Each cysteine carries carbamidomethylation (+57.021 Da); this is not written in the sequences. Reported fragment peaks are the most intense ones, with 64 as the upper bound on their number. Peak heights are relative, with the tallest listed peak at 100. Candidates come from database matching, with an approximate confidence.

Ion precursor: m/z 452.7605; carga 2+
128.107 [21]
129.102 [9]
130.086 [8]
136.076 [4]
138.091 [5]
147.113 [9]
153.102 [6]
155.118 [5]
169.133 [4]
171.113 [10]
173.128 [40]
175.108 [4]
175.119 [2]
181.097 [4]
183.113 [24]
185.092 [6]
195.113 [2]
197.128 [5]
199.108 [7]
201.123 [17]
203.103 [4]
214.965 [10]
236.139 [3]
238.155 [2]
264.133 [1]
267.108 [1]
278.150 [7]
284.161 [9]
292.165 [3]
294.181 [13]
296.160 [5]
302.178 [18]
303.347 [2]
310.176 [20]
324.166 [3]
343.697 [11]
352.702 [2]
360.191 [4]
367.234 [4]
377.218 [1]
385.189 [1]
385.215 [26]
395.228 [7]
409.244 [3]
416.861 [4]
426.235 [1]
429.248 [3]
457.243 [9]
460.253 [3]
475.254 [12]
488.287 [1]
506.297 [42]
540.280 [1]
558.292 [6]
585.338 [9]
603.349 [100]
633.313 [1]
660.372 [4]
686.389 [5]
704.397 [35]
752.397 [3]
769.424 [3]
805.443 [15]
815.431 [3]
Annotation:
y1	147.11
y2	310.18
y3	409.24
y4	506.30
y5	603.35
y5 2+	302.18
y6	704.40
y6 2+	352.70
y7	805.44
b2	201.12
y1-H2O	129.10
y1-NH3	130.09
y2-H2O	292.17
y4-H2O	488.29
y6-H2O	686.39
y6-H2O 2+	343.70
b2-H2O	183.11
b3-H2O	284.16
a2	173.13
int. PV-CO	169.13
int. TP-CO	171.11
int. TT-CO	175.11
int. TP-H2O	181.10
int. TT-H2O	185.09
int. PP	195.11
int. PV	197.13
int. TP	199.11
int. TT	203.10
int. TPP-H2O	278.15
int. PPV	294.18
int. TPP	296.16
int. PVY	360.19
int. TPPV	395.23
int. PPVY	457.24
Y immonium	136.08
Likeliest peptide: VTTPPVYK [99%]
Mods: none
Cleavages seen: 7 of 7
Precursor neutral mass: 903.506 Da
Order not shown by the fragments: none

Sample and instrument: Sample details: organism: microbial mat metagenome (Epsilon- and Gammaproteobacteria); material: filamentous microbial biofilm; setting: shallow-water marine gas vent, about 3 m depth; extract: total protein, Laemmli buffer and urea, in-gel trypsin digest; method: label-free nanoLC-MS/MS, C18, Q Exactive HF, data-dependent acquisition. Digestion of the proteins employed trypsin.